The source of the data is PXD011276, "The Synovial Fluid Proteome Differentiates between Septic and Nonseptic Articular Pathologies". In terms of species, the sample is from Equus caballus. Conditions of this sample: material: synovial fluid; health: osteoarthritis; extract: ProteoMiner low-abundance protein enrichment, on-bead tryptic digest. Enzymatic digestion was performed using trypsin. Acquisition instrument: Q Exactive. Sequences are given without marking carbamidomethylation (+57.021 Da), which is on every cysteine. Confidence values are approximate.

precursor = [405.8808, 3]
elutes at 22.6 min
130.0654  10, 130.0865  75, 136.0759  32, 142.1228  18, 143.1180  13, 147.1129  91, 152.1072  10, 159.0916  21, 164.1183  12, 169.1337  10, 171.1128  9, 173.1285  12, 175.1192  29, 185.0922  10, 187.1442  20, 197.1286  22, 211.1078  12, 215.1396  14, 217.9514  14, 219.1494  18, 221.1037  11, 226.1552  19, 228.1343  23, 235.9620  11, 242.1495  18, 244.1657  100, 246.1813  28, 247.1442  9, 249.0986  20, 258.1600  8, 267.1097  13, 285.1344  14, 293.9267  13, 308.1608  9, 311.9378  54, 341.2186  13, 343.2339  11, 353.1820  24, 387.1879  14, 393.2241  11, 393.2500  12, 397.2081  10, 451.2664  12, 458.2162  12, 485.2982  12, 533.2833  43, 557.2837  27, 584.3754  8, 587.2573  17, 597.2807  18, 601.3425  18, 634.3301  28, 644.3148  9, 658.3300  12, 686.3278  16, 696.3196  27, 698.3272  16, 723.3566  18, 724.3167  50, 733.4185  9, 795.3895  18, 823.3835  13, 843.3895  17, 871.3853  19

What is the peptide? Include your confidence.
VWRDEHFVK 99%

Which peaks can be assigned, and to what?
130.0865: y1-NH3, 147.1129: y1, 159.0916: immonium W, 197.1286: y3++, 246.1813: y2, 258.1600: a2, 393.2500: y3, 458.2162: internal-WRD, 557.2837: b4, 587.2573: internal-WRDE, 658.3300: a5, 686.3278: b5, 795.3895: a6, 823.3835: b6

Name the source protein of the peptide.
Transferrin receptor protein 1 (TFRC, Q2V905), residues 187 to 195.

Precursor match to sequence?
The calculated m/z is 405.8805, so the error is +0.8 ppm.